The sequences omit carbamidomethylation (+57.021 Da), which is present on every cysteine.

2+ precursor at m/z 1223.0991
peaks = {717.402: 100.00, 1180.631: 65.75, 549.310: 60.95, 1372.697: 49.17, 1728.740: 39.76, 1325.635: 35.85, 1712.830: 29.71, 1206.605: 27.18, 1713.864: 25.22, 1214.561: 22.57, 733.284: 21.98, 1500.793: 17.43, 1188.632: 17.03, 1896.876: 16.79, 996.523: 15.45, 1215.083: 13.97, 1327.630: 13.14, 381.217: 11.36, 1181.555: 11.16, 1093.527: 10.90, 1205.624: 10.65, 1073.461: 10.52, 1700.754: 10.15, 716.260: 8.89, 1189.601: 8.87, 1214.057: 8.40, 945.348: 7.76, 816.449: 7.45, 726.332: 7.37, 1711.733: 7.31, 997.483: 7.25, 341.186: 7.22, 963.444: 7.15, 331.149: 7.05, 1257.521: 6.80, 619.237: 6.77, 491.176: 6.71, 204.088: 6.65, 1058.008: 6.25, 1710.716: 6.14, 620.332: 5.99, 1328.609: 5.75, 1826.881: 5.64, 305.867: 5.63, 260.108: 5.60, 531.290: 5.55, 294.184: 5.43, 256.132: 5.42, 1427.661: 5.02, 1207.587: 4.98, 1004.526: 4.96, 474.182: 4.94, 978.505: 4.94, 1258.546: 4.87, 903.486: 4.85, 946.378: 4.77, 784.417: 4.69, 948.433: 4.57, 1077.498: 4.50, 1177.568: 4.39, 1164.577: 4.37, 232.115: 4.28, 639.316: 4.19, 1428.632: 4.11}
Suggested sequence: CVACQNPDKPSPSTSVPAPASFK (confidence 99%)
PTMs: only the fixed ones; Formula: C104H165N29O35S2; Precursor error: +15.2 ppm; Share of listed intensity explained: 57%; Bonds covered: 16 of 22; Species: Homo sapiens; Measured neutral mass: 2444.184 Da; Order taken from the database: C1-V2, P7-D8, P10-S11, P12-S13, P19-A20, F22-K23
Peaks accounted for: 232.12 (a2+), 256.13 (internal-PAS), 260.11 (b2+), 294.18 (y2+), 331.15 (b3+), 341.19 (internal-PDK), 381.22 (y3+), 474.18 (internal-ACQN), 491.18 (b4+), 531.29 (y5-H2O+), 549.31 (y5+), 619.24 (b5+), 620.33 (y6+), 716.26 (b6-NH3+), 717.40 (y7+), 733.28 (b6+), 816.45 (y8+), 903.49 (y9+), 945.35 (b8+), 1004.53 (y10+), 1058.01 (y20++), 1073.46 (b9+), 1093.53 (y21++), 1188.63 (y12+), 1214.06 (precursor-H2O++), 1214.56 (precursor-NH3++), 1257.52 (b11+), 1372.70 (y14+), 1500.79 (y15+), 1711.73 (b16-NH3+), 1728.74 (b16+), 1896.88 (b18+)

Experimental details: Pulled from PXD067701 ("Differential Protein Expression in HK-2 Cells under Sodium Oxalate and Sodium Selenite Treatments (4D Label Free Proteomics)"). Organism(s): Homo sapiens. The sample: strain: HK-2; material: cells. Proteolysis: trypsin. Mass spectrometer Q Exactive, fragmentation HCD.